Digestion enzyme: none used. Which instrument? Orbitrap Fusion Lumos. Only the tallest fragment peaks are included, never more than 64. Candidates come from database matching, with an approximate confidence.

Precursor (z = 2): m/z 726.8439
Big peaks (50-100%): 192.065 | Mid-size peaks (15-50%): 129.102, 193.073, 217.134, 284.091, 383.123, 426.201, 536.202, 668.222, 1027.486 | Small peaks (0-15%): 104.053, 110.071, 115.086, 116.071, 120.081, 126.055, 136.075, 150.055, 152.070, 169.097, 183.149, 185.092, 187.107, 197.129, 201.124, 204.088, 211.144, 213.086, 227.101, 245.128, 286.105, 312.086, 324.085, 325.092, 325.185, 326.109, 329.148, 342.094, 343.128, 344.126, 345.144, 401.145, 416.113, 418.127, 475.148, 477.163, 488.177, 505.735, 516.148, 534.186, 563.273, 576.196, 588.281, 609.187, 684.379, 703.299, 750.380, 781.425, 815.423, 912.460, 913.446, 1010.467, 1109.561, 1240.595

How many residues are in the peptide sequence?
Its length is 13 residues.

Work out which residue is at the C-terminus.
Y (tyrosine).

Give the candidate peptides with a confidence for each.
  DPMGSSKPINPFY - 0.99

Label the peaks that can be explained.
329.148 y2, 426.201 y3, 750.380 y6, 1109.561 y10, 1240.595 y11, 213.086 b2, 344.126 b3, 401.145 b4, 488.177 b5, 703.299 b7, 913.446 b9, 1027.486 b10, 1010.467 b10-NH3, 505.735 b10-NH3++, 185.092 a2, 325.185 PIN internal, 588.281 PMGSSK internal, 104.053 immonium M, 120.081 immonium F, 136.075 immonium Y